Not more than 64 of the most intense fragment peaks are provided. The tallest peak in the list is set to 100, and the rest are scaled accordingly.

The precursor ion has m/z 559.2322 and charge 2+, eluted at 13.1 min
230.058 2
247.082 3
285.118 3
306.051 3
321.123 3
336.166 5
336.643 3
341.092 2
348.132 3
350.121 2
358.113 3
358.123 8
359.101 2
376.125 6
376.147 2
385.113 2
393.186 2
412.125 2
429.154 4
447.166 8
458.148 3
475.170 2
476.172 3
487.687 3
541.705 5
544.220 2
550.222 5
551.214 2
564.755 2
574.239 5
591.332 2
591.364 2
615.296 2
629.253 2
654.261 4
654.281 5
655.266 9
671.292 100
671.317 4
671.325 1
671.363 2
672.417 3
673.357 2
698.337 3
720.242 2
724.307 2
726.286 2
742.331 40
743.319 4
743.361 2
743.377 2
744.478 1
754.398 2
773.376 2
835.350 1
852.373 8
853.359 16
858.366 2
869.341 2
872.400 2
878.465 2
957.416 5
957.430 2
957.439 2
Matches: {"C[Carbamidomethyl]SQAPVY[Phospho]GR": "almost certain, 99%"}
Modifications: carbamidomethylation on C1 and phosphorylation on Y7; Elemental formula: C43H69N14O17PS; Precursor mass error: +6.7 ppm; Species: Homo sapiens; Observed mass: 1116.450 Da
Peaks accounted for:
b2-H2O: 230.06
a3: 348.13
b3-H2O: 358.12
b3-NH3: 359.10
b3: 376.13
b4-H2O: 429.15
b4: 447.17
y3-NH3: 458.15
y3: 475.17
b5: 544.22
prec-H2O 2+: 550.22
y4: 574.24
y5-NH3: 654.26
y5: 671.29
y6: 742.33
y7-NH3: 853.36
y8: 957.42

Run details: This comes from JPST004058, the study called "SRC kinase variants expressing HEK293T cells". The sample was sourced from Homo sapiens. Experimental condition: strain: HEK293T; material: cell lysate; extract: TiO2 phosphopeptide enrichment. The peptides result from digestion with trypsin.